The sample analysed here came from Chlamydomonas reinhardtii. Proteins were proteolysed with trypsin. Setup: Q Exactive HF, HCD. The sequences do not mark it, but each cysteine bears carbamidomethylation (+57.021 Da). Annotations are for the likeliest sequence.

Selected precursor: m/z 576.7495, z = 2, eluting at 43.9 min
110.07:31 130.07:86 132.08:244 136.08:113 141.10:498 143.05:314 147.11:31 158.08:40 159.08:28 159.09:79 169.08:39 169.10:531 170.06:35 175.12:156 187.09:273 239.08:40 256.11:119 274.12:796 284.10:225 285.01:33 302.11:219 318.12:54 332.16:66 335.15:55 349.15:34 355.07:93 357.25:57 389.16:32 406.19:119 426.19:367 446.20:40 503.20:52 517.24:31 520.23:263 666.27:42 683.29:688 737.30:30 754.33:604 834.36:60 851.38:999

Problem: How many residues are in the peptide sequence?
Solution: Its length is 9 residues.

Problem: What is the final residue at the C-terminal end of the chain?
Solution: R, that is, arginine.

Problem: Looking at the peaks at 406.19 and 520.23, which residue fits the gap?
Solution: The separation is 114.04, consistent with asparagine (N) at residue mass 114.04.

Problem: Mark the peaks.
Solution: 175.12 (y1 +R), 335.15 (y2 +C), 406.19 (y3 +A), 520.23 (y4 +N), 683.29 (y5 +Y), 754.33 (y6 +A), 851.38 (y7 +P), 426.19 (y7++), 302.11 (b2 +DW), 318.12 (y2-NH3), 389.16 (y3-NH3), 503.20 (y4-NH3), 666.27 (y5-NH3), 737.30 (y6-NH3), 834.36 (y7-NH3), 284.10 (b2-H2O), 274.12 (a2), 141.10 (int. PA-CO), 169.10 (int. PA), 332.16 (int. PAY), 349.15 (int. AYN), 446.20 (int. PAYN), 517.24 (int. PAYNA), 136.08 (imm(Y)), 159.09 (imm(W))

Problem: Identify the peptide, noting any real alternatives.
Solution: DWPAYNACR (99%)

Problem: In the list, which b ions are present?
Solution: b2.

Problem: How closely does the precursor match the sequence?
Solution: The m/z calculates to 576.7482, so the error is +2.3 ppm.

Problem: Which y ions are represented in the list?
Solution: y1, y2, y3, y4, y5, y6 and y7.